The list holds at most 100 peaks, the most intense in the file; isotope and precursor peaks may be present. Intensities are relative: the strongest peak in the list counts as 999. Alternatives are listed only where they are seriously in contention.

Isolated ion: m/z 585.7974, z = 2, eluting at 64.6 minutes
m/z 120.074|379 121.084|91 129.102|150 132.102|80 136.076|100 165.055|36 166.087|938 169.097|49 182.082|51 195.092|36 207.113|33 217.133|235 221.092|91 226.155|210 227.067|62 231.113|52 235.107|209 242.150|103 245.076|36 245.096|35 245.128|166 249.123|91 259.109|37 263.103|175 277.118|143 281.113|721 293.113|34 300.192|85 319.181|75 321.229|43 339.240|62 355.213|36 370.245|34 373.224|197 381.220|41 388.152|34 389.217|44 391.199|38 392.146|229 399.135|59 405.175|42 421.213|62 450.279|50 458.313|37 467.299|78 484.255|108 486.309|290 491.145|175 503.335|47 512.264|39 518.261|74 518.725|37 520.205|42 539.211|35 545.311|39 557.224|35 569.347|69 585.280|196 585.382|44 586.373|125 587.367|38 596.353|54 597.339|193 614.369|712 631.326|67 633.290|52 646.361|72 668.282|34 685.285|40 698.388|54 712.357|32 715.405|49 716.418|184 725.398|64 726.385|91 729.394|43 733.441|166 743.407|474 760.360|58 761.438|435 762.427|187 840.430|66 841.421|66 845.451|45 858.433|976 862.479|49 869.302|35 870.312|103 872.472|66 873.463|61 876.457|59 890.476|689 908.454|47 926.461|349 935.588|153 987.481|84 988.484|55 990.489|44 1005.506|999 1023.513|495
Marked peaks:
y1: 166.087
a2: 217.133
int(PK): 226.155
int(ED-H2O): 227.067
int(LQ): 242.150
int(ED): 245.076
b2: 245.128
int(FE-CO): 249.123
int(FE-H2O): 259.109
y2-H2O: 263.103
int(FE): 277.118
y2: 281.113
int(PKL): 339.240
b3-H2O: 355.213
int(KLQ): 370.245
b3: 373.224
b6^2+: 381.220
int(LQF): 389.217
y3-H2O: 392.146
int(QFE): 405.175
a4: 458.313
int(PKLQ): 467.299
b4: 486.309
y8^2+: 512.264
int(LQFE): 518.261
int(QFED): 520.205
y4-H2O: 539.211
y4: 557.224
a5: 586.373
b5-H2O: 596.353
b5-NH3: 597.339
b5: 614.369
y5: 685.285
a6: 733.441
int(PKLQFE): 743.407
b6: 761.438
a7: 862.479
b7-H2O: 872.472
b7-NH3: 873.463
b7: 890.476
y7-H2O: 908.454
y7: 926.461
b8-H2O: 987.481
b8-H2O 13C: 988.484
b8: 1005.506
y8: 1023.513
Leading candidate: FPKLQFEDF (near certain)
Modifications: none; Calculated monoisotopic mass: 1169.5757 Da; Precursor error: +3.9 ppm; Share of listed intensity explained: 64%; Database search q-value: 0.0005; Protein: TIMELESS-interacting protein (TIPIN, Q9BVW5); Residues: 115-123; Taxon: Homo sapiens; Neutral mass: 1169.580 Da; Order taken from the database: none

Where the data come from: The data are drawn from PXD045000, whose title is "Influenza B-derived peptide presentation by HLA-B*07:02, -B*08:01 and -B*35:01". Species: Homo sapiens. Recorded for this sample: strain: C1R.B*35:01; material: B-lymphoblastoid cells; genotype: transfected with HLA-B*35:01; treatment: uninfected; extract: HLA class I peptides immunopurified with W6/32 antibody; fraction: pool 7. Digestion protocol: none (no protease). These spectra were measured on Q Exactive.